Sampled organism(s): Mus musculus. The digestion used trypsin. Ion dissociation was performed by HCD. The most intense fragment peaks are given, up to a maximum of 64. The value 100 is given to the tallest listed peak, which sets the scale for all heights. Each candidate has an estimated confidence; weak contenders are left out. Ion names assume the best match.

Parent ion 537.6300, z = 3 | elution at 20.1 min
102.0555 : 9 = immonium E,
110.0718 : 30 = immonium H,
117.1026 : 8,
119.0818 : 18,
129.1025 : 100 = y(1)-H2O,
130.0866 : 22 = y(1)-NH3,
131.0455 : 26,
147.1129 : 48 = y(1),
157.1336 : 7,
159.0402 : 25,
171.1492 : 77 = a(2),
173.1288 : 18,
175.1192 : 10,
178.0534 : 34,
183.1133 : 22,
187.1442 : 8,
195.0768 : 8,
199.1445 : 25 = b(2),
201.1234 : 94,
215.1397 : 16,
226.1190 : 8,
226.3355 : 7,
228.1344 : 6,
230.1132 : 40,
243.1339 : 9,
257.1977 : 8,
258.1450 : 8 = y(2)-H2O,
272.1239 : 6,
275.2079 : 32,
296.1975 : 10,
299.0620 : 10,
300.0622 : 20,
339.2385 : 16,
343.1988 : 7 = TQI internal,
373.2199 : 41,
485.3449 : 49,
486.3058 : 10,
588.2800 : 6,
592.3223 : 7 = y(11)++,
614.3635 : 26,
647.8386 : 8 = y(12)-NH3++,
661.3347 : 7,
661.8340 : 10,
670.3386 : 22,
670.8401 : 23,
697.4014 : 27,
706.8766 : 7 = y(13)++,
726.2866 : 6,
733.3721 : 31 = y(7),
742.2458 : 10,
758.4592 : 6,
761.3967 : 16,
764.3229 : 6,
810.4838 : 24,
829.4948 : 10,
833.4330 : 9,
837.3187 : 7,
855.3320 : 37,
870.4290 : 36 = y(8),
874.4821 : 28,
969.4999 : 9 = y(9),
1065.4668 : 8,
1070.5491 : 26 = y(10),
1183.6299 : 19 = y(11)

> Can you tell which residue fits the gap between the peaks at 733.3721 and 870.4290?
They sit 137.0569 apart, and that matches histidine (H) (residue mass 137.0589).

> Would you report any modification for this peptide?
The answer is no.

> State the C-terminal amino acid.
It is lysine (K).

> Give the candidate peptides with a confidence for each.
VVTQITVHSAEGLEK, probability 99%

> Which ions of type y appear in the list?
y1, y7, y8, y9, y10, y11 and y13.

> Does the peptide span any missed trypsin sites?
Zero missed sites.